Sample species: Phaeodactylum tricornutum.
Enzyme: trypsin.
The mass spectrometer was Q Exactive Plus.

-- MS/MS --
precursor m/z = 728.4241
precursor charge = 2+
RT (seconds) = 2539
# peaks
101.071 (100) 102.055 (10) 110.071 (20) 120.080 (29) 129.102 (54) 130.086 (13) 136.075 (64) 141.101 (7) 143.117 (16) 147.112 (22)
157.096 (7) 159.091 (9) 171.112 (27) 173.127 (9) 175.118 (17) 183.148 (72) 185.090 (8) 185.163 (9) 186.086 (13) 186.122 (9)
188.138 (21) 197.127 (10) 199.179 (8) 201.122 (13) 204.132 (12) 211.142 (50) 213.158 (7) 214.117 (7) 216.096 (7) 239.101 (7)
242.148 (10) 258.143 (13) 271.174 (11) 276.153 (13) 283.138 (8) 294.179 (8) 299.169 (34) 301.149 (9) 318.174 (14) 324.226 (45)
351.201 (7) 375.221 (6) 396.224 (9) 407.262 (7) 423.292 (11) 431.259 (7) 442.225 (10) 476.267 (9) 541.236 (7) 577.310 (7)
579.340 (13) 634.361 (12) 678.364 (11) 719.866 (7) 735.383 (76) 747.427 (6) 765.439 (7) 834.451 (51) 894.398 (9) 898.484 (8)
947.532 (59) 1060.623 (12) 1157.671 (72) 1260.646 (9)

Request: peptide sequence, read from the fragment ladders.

Neutral mass 1454.834 Da (precursor m/z 728.4241, 2+).

y-ion ladder, read starting at the C-terminus, from H2O plus a proton (19.018):
y1 147.112: +128.094 = K
y2 276.153: +129.041 = E
y3 375.221: +99.068 = V
y4 476.267: +101.046 = T
y5 577.310: +101.043 = T
y6 678.364: +101.054 = T
y7 735.383: +57.019 = G
y8 834.451: +99.068 = V
y9 947.532: +113.081 = L/I
y10 1060.623: +113.091 = L/I
y11 1157.671: +97.048 = P
Subtracting the last y ion from MH+: 298.17 = an unread stretch

b-ion series, N-terminus onward, starting at 1.007 (a proton):
b2 171.112: +170.105 = a gap consistent with A + V, or G + L/I
b3 299.169: +128.057 = Q
b4 396.224: +97.055 = P

These singly charged ions give only part of the sequence: [170.105 Da]QPLLVGTTTVEK. Any L could be I.

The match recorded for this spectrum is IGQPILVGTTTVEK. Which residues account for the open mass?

The gap of 170.105 is IG, calculated 170.106.
The whole peptide comes to 1454.834 Da, against 1454.834 measured.

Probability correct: 0.99
Matched peaks: imm. Q 101.07, imm. E 102.06, y1-H2O 129.10, y1-NH3 130.09, a2 143.12, y1 147.11, b2 171.11, y2-H2O 258.14, a3 271.17, y2 276.15, internal GQP 283.14, b3 299.17, internal PIL 324.23, y3 375.22, b4 396.22, internal PILV 423.29, y4 476.27, y5 577.31, y11++ 579.34, y12-H2O++ 634.36, y6 678.36, y7 735.38, y8 834.45, y9 947.53, y10 1060.62, y11 1157.67